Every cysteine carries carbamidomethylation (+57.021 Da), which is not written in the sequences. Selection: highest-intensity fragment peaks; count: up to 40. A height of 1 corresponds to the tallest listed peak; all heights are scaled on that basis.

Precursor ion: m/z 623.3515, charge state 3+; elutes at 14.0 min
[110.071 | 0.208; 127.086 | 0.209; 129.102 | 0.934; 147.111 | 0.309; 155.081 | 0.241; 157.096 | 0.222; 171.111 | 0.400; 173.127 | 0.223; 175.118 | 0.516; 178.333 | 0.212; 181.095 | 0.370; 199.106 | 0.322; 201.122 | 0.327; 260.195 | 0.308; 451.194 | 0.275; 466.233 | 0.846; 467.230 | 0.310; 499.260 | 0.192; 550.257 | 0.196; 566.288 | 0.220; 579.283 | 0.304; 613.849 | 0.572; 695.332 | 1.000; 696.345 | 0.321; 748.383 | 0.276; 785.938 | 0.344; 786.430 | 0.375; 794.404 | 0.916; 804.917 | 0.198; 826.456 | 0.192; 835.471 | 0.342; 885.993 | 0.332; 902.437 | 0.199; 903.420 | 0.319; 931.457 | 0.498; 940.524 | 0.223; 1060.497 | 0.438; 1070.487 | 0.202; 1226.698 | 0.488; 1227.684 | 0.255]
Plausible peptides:
1) PTVDTKPPVAHTNHILK (confidence 0.90)
Calculated mass: 1867.0316 Da; Mass error: +0.6 ppm; From protein: Sperm axonemal maintenance protein CFAP97D1 (CFAP97D1, B2RV13); Protein positions: 44-60; Organism: Homo sapiens; Measured neutral mass: 1867.033 Da; Order not shown by the fragments: D4-K6, P7-H14
Assignments: {"y1-H2O": 129.102, "y11++": 613.849, "y11": 1226.698, "a2": 171.111, "b2-H2O": 181.095, "y14++": 785.938, "y15++": 835.471, "y16++": 885.993, "b2": 199.106, "y1": 147.111, "y2": 260.195, "b14++": 748.383, "Imm-H": 110.071, "b15++": 804.917, "y15-H2O++": 826.456}

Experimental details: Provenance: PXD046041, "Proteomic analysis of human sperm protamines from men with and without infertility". The sample comes from Homo sapiens. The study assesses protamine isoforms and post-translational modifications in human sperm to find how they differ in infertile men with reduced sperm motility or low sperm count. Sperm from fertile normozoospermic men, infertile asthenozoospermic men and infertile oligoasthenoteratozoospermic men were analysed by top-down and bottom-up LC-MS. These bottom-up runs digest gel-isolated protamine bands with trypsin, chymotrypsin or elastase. Sample conditions: material: sperm; extract: acid-extracted protamines, gel bands of protamine 1 and 2. The digestion used trypsin. MS/MS acquired on Orbitrap Fusion Lumos.